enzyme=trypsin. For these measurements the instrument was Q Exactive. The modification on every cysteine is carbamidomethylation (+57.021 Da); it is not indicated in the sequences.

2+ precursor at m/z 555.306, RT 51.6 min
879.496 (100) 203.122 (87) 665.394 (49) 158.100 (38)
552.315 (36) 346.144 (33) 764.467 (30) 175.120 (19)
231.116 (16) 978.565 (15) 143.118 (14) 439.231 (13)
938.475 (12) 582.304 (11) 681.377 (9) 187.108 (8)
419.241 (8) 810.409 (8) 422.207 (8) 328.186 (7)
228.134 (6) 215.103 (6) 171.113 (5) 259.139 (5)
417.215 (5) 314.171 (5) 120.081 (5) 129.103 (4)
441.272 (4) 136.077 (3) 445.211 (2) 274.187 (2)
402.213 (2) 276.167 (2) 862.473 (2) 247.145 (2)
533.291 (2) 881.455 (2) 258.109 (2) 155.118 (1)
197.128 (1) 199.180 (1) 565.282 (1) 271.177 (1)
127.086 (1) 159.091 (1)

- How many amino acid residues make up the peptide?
  The peptide is 9 residues long.

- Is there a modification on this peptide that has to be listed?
  Modifications to report: none.

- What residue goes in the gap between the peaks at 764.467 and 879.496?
  Observed difference: 115.029. Matching residue: aspartate (D). Residue mass: 115.027.

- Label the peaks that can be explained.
  136.077 -> imm. Y; 175.120 -> y1; 187.108 -> VD-CO internal; 203.122 -> a2; 215.103 -> VD internal; 231.116 -> b2; 259.139 -> y2-NH3; 276.167 -> y2; 314.171 -> VDV internal; 328.186 -> DVI internal; 346.144 -> b3; 417.215 -> a4; 422.207 -> y3-NH3; 439.231 -> y3; 441.272 -> DVII internal; 445.211 -> b4; 552.315 -> y4; 665.394 -> y5; 764.467 -> y6; 862.473 -> y7-NH3; 879.496 -> y7; 978.565 -> y8

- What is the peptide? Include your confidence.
  MVDVIIYTR
ID confidence: 0.99
Could also be: none close

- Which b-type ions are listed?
  b2, b3 and b4.

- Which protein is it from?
  Glutaredoxin (grxC, Q57B16), residues 1 to 9.

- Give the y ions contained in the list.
  y1, y2, y3, y4, y5, y6, y7 and y8.